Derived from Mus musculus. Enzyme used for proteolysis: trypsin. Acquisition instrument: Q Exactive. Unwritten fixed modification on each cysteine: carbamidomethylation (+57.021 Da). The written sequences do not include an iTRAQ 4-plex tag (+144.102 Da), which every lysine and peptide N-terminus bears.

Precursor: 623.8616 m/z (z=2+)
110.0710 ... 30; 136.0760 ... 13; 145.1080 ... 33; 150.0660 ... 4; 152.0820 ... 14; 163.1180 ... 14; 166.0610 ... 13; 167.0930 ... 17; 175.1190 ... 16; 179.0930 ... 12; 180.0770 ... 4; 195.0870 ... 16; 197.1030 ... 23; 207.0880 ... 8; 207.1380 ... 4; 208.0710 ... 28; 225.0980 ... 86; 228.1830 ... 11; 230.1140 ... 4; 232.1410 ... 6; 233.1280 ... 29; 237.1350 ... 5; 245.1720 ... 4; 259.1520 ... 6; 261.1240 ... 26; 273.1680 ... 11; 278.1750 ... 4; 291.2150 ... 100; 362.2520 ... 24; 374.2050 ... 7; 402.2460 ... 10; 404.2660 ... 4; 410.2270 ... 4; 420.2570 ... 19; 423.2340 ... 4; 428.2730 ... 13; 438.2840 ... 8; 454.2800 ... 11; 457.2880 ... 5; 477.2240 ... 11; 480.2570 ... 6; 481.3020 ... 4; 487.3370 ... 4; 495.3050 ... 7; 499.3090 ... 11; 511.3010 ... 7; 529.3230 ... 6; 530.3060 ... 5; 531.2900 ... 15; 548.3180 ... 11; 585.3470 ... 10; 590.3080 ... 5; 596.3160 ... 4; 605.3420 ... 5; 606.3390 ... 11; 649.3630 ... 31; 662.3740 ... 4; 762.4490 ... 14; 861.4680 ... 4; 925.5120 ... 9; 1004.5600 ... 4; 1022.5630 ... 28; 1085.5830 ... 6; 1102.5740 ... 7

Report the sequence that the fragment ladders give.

Precursor m/z 623.8616 at 2+ works out to 1245.709 Da neutral mass.

y ladder (C-terminus first), start = water + proton (19.018):
y1 291.2150: +272.1972 = K(+144.10)
y2 362.2520: +71.0370 = A
y3 499.3090: +137.0570 = H
y4 662.3740: +163.0650 = Y
y6 861.4680: +199.0940 = a gap consistent with A + Q
From: last y ion; to: whole peptide (MH+); difference: 385.25 = a gap consistent with L/I + Q, after taking off the terminal +144.10

b series, read from the N-terminus, starting from a proton (1.007):
b1 273.1680: +272.1607 = Q with the terminal +144.10
b3 457.2880: +184.1200 = a gap consistent with A + L/I
b4 585.3470: +128.0590 = Q

Joining the ladders at b 273.1680 and y 861.4680: 113.09 = L/I
Joining the ladders at b 457.2880 and y 861.4680: 71.03 = A

The match is QLAQYHAK (calculated mass 1245.707 Da). The ladders do not distinguish L from I.

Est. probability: 99%
Interpreted peaks:
291.2150 → y1
362.2520 → y2
499.3090 → y3
662.3740 → y4
861.4680 → y6
273.1680 → b1
457.2880 → b3
585.3470 → b4
481.3020 → y3-H2O
245.1720 → a1
110.0710 → imm. H
136.0760 → imm. Y
145.1080 → intact tag